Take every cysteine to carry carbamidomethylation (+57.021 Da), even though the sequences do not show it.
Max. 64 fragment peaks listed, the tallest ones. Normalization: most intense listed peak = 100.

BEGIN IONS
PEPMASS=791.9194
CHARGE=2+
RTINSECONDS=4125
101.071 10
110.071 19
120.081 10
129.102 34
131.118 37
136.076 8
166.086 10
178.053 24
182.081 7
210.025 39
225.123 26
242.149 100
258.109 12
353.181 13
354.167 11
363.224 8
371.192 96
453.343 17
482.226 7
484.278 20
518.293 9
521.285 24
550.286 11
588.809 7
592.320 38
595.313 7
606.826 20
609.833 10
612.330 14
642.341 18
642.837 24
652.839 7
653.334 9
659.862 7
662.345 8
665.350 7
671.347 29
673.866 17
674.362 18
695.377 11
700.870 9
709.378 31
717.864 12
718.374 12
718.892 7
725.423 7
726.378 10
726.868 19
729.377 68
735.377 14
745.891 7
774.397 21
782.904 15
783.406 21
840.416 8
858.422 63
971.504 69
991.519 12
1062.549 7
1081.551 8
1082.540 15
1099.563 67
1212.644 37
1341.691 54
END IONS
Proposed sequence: LQELQLEHARQAF [secure]
Elemental formula: C70H111N21O21
Theoretical neutral mass: 1581.8263 Da
Precursor mass error: -1.3 ppm
Matched intensity: 75%
Protein: Electrogenic aspartate/glutamate antiporter SLC25A12, mitochondrial (SLC25A12, O75746)
Position in protein: 154-166
Protein's organism: Homo sapiens
Precursor neutral mass: 1581.824 Da
Fragment matches: 242.149 (b2), 371.192 (b3), 971.504 (y8), 729.377 (y6), 1099.563 (y9), 858.422 (y7), 1341.691 (y11), 592.320 (y5), 1212.644 (y10), 709.378 (b12^2), 671.347 (y11^2), 225.123 (b2-NH3), 521.285 (y4), 783.406 (prec-NH3^2), 606.826 (y10^2), 484.278 (b4), 110.071 (immonium H), 726.868 (y12-NH3^2), 674.362 (b11^2 iso1), 673.866 (b11^2), 1082.540 (y9-NH3), 612.330 (b5), 735.377 (y12^2), 353.181 (b3-H2O), 991.519 (b8), 258.109 (QE internal), 550.286 (y9^2), 354.167 (b3-NH3), 120.081 (immonium F), 609.833 (b10^2), 101.071 (immonium Q), 166.086 (y1), 726.378 (y12-H2O^2), 700.870 (b12-NH3^2), 662.345 (y11-H2O^2), 840.416 (y7-H2O), 1081.551 (y9-H2O), 595.313 (b5-NH3), 725.423 (b6), 665.350 (b11-NH3^2), 1062.549 (b9)

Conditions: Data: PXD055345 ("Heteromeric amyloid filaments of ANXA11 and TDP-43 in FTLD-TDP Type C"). Species sampled: Homo sapiens. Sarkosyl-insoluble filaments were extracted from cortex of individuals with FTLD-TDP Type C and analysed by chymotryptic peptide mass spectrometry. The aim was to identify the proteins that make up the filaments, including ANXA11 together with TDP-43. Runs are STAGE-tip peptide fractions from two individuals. The sample: material: prefrontal cortex, sarkosyl-insoluble filament extract; clinical group: FTLD-TDP type C; extract: sarkosyl-insoluble, chymotrypsin digest; fraction: 4. Digestion protease: chymotrypsin. Instrument = Q Exactive Plus; fragmentation = HCD.